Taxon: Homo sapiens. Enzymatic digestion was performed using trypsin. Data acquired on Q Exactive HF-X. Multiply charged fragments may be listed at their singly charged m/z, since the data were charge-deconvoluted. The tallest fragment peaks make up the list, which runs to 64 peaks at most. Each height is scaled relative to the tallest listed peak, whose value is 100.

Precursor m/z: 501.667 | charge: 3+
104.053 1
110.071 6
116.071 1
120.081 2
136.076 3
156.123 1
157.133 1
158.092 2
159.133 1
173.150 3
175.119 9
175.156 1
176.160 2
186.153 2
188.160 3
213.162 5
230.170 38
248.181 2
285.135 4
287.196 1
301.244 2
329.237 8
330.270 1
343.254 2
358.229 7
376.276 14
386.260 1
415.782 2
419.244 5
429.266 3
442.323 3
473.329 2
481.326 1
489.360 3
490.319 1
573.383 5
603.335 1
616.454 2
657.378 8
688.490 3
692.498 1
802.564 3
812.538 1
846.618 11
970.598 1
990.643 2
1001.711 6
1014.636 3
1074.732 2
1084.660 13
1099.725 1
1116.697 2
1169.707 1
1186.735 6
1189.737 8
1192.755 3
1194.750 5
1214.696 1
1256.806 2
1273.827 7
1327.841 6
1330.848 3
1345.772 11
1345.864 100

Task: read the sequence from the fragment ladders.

Charge 3+ and m/z 501.667 put the neutral mass of the precursor at 1501.979 Da.

y series | from C-terminus | start H2O + H+ (19.018):
y1 376.276: +357.258 = K(+229.16)
y2 489.360: +113.084 = L/I
y3 846.618: +357.258 = K(+229.16)
y5 1074.732: +228.114 = a gap that could be D + L/I, or E + V
From the final y ion to the whole peptide (MH+): 428.25 = a gap that could be A + Q, after taking off the terminal +229.16

b ions in order from the N-terminus, measured from a proton (1.007):
b1 358.229: +357.222 = Q with the terminal +229.16
b2 429.266: +71.037 = A
b4 657.378: +228.112 = a gap that could be D + L/I, or E + V, or M + P
b5 1014.636: +357.258 = K(+229.16)
The last b ion falls 470.34 short of MH+ minus water, which corresponds to a gap that could be K(+229.16) + L/I

From these steps alone: (tmt)-QA<228.112>K(tmt)LK(tmt). L is written for L/I.

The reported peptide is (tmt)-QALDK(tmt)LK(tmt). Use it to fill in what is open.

The gap of 228.112 is LD, calculated 228.111.
Its calculated mass is 1501.980 Da, and the precursor gives 1501.979.

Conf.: 99%
Annotation: 230.170 -> intact tag, 376.276 -> y1, 846.618 -> y3, 657.378 -> b4, 358.229 -> b1, 573.383 -> y6(2+), 489.360 -> y2, 429.266 -> b2, 1014.636 -> b5, 1074.732 -> y5, 481.326 -> y4(2+)